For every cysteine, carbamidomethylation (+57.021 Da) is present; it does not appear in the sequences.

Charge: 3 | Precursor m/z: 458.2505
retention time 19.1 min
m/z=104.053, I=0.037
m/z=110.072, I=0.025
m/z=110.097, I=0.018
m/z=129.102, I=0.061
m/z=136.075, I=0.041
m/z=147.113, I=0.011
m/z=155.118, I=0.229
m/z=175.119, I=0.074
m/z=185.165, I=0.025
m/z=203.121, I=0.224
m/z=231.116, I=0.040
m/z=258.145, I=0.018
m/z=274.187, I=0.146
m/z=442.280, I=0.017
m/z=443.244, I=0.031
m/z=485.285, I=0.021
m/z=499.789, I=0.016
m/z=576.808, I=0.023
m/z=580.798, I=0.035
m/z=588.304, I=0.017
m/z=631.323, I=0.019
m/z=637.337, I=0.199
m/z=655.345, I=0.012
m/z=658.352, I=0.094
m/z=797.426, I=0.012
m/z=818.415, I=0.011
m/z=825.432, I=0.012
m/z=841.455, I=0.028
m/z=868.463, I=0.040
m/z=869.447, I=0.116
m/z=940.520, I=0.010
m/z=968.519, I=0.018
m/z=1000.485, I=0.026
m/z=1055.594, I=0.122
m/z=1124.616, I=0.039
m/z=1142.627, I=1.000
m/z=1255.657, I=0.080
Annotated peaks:
175.119	y(1) +R
274.187	y(2) +V
658.352	y(6)
443.244	y(8)++ +AR
499.789	y(9)++ +I
1055.594	y(10) +G
1142.627	y(11) +S
637.337	y(12)++ +M
231.116	b(2) +VM
797.426	y(7)-NH3
868.463	y(8)-NH3
1124.616	y(11)-H2O
1255.657	y(12)-H2O
203.121	a(2)
258.145	internal SGI
104.053	immonium M
Candidate: VMSGIARPGTEVR
Confidence: near certain
Next best: nothing close
Theoretical neutral mass: 1371.7293 Da; Precursor mass error: +0.3 ppm; Source protein: Tr-type G domain-containing protein (SMACR_05788, A0A8S8ZHF0); Neutral mass: 1371.730 Da; Order not shown by the fragments: A6-R7, P8-E11

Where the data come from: organism=Sordaria macrospora. The sample: strain: R19027 (wild type); genotype: wild type; genome: PRJNA391581; material: mycelium; time: 7 days; medium: BMM liquid medium; method: trypsin digestion, pH 8. Proteolysis: trypsin.